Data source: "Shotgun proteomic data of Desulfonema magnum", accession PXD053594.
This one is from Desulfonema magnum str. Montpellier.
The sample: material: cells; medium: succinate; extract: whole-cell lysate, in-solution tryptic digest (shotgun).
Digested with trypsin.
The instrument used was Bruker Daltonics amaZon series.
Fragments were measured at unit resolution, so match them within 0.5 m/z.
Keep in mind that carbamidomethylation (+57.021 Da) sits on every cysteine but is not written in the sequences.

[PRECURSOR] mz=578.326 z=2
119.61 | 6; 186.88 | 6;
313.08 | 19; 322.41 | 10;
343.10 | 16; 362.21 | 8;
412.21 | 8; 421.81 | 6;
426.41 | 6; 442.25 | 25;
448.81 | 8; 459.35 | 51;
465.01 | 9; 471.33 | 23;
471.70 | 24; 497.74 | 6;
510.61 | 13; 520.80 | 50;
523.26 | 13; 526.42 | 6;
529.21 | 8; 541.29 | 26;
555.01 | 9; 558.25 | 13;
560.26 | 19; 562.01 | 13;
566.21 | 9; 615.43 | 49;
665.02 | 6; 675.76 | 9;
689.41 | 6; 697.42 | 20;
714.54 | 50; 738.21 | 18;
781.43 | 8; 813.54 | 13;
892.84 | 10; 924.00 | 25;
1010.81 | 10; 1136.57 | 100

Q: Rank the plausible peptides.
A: DVQVVGVPSKK, secure, 99%

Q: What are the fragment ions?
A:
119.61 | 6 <?>; 186.88 | 6 <?>;
313.08 | 19 <?>; 322.41 | 10 <?>;
343.10 | 16 <b3>; 362.21 | 8 <y3>;
412.21 | 8 <?>; 421.81 | 6 <?>;
426.41 | 6 <?>; 442.25 | 25 <b4>;
448.81 | 8 <?>; 459.35 | 51 <y4>;
465.01 | 9 <?>; 471.33 | 23 <y9++>;
471.70 | 24 <?>; 497.74 | 6 <?>;
510.61 | 13 <?>; 520.80 | 50 <y10++>;
523.26 | 13 <b5-H2O>; 526.42 | 6 <?>;
529.21 | 8 <?>; 541.29 | 26 <b5>;
555.01 | 9 <?>; 558.25 | 13 <y5>;
560.26 | 19 <?>; 562.01 | 13 <?>;
566.21 | 9 <?>; 615.43 | 49 <y6>;
665.02 | 6 <?>; 675.76 | 9 <?>;
689.41 | 6 <?>; 697.42 | 20 <b7>;
714.54 | 50 <y7>; 738.21 | 18 <?>;
781.43 | 8 <?>; 813.54 | 13 <y8>;
892.84 | 10 <?>; 924.00 | 25 <?>;
1010.81 | 10 <?>; 1136.57 | 100 <?>